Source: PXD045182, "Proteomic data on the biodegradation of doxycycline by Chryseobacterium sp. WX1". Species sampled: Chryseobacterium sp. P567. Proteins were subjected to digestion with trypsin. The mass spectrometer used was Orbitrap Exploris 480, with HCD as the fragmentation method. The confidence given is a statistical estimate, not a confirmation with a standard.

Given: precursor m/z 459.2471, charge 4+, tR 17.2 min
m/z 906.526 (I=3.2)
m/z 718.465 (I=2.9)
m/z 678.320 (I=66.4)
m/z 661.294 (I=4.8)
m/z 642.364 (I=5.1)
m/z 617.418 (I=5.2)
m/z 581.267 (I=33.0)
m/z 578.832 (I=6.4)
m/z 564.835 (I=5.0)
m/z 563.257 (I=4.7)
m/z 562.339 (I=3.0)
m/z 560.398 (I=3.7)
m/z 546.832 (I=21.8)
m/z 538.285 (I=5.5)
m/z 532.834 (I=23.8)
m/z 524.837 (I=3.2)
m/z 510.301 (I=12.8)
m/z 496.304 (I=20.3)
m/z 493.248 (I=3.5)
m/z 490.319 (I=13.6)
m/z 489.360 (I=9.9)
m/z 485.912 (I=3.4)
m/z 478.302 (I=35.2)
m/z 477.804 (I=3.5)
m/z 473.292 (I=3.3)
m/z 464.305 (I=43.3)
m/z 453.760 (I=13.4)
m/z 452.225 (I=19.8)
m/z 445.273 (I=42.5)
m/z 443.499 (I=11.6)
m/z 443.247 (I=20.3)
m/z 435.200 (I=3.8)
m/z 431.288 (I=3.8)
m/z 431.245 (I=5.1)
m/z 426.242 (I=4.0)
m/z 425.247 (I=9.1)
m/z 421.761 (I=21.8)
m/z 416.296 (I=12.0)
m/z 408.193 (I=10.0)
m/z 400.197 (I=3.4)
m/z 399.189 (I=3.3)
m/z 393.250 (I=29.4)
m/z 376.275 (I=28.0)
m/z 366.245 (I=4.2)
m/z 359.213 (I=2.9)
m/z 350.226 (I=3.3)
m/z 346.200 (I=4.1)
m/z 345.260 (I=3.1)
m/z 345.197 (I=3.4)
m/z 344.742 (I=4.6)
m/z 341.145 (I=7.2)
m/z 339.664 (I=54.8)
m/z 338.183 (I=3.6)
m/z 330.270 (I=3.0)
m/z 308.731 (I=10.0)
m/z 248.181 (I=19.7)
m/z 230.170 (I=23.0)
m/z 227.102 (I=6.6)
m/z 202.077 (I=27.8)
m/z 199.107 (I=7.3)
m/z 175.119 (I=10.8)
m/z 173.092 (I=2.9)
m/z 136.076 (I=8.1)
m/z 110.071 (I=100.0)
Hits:
* (tmt)-M(ox)K(tmt)N(deam)GIHPENYR: 99%
Modifications: a TMT 6/10/11-plex tag on the N-terminus, oxidation on M1, a TMT 6/10/11-plex tag on K2 and deamidation on N3
Formula: C74[13C]8H130N20[15N]2O23S
Bond coverage: 8 of 10
Measured neutral mass: 1832.959 Da
Interpreted peaks:
y1	175.12
y2	338.18
y3	452.23
y4	581.27
y5	678.32
y5++	339.66
y6++	408.19
y8++	493.25
b3++	425.25
b4++	453.76
b5++	510.30
b6++	578.83
y3-NH3	435.20
y4-H2O	563.26
y5-NH3	661.29
y6-H2O++	399.19
parent-CH4SO++++	443.25
PE-CO internal	199.11
PE internal	227.10
PEN internal	341.15
K(tmt)N(deam) internal	473.29
immonium H	110.07
immonium Y	136.08
whole tag	230.17
parent-CH4SO++++ isotope	443.50